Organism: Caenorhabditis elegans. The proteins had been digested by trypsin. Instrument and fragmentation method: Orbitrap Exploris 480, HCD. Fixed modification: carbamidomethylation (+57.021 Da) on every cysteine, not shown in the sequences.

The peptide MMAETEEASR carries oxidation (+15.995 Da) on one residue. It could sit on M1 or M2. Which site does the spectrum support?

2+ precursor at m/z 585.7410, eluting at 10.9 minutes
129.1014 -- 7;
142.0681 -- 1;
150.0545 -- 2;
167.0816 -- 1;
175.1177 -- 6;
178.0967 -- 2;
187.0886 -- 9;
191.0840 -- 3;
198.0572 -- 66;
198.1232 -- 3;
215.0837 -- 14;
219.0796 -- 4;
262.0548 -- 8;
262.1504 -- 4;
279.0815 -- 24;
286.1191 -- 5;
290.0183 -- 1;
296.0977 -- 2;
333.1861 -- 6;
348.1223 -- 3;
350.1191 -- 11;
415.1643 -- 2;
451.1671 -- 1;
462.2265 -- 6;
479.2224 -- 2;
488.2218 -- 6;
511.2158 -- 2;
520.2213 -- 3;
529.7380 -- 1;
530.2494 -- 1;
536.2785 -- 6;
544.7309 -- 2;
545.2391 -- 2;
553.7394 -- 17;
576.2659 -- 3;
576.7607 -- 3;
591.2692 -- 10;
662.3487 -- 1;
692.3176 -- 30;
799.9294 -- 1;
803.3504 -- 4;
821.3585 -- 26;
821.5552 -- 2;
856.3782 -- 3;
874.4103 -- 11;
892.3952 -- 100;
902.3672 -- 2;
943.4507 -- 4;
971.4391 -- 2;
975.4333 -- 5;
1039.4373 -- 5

The fragment evidence, y9++ at 520.2213 and y9 at 1039.4373, agrees with M2 but not with M1. Modified at M2: MM[Oxidation]AETEEASR.

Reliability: 0.98
Annotation:
892.3952 y8
692.3176 y6
821.3585 y7
279.0815 b2
553.7394 parent-CH4SO++
215.0837 b2-CH4SO
350.1191 b3
591.2692 y5
333.1861 y3
175.1177 y1
462.2265 y4
488.2218 y9-CH4SO++
975.4333 y9-CH4SO
286.1191 b3-CH4SO
1039.4373 y9
219.0796 int M[Oxidation]A
803.3504 y7-H2O
262.1504 y2
520.2213 y9++
191.0840 int M[Oxidation]A-CO
348.1223 int M[Oxidation]AE
511.2158 y9-H2O++
415.1643 b4-CH4SO